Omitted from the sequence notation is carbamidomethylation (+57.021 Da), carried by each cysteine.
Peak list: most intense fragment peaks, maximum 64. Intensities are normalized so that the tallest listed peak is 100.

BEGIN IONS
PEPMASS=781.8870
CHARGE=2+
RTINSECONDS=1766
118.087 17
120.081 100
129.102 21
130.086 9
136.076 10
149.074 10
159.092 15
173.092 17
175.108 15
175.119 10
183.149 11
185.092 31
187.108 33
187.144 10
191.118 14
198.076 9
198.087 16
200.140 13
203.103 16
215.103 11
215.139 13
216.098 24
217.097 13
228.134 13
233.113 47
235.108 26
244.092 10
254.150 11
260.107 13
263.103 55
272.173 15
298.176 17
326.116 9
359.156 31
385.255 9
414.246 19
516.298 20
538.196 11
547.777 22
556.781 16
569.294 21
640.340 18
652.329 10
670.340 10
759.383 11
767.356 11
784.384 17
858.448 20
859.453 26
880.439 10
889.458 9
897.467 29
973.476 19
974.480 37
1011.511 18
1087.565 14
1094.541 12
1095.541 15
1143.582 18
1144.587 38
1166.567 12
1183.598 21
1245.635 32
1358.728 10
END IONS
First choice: KDDPLTNLNTAFDV
Conf.: 0.99
Runners-up: none found
Error: -1.9 ppm | Intensity explained: 35% | Bonds covered: 10 of 13 | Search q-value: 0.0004 | Protein's organism: Homo sapiens | Neutral mass: 1561.759 Da | Peptide ends: one end was not made by the enzyme
Labelled peaks: 118.087 y1, 120.081 imm F, 215.103 y2-H2O, 233.113 y2, 359.156 b3, 547.777 b10-H2O(2+), 556.781 b10(2+), 569.294 b5, 652.329 b6-H2O, 670.340 b6, 767.356 b7-NH3, 784.384 b7, 880.439 b8-NH3, 897.467 b8, 1011.511 b9, 1094.541 b10-H2O, 1095.541 b10-NH3, 1166.567 b11-NH3, 1183.598 b11

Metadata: The sample derives from Homo sapiens. Conditions of this sample: material: sputum. The protease used was trypsin. What were the spectra measured on? Q Exactive HF.